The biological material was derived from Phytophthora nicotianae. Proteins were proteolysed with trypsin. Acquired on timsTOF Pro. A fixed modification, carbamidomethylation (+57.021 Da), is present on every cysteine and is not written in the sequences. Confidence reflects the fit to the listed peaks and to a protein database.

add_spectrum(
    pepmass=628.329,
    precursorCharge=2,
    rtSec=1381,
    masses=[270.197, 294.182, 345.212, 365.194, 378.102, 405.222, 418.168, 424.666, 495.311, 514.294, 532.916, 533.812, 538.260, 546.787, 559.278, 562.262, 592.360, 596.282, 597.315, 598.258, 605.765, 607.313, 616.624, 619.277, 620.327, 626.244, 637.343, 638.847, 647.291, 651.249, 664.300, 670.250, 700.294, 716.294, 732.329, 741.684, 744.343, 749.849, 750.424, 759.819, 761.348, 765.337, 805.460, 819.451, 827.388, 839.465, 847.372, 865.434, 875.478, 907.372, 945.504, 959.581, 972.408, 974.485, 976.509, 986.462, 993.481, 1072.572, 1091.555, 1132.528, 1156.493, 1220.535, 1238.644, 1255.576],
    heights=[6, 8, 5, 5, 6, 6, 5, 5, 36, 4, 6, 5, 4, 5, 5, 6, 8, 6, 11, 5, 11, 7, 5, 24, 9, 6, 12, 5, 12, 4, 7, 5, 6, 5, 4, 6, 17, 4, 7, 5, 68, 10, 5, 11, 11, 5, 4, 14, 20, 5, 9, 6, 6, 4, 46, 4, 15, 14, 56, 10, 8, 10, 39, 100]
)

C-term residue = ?
Residue: phenylalanine (F).

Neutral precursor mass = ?
1254.643 Da [(m/z − 1.00728) × 2].

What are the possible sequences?
RLPQPPEGTNF - 99%

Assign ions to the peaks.
664.300	y6
761.348	y7
986.462	y9
270.197	b2
495.311	b4
592.360	b5
345.212	b6²⁺
875.478	b8
976.509	b9
1072.572	b10-H2O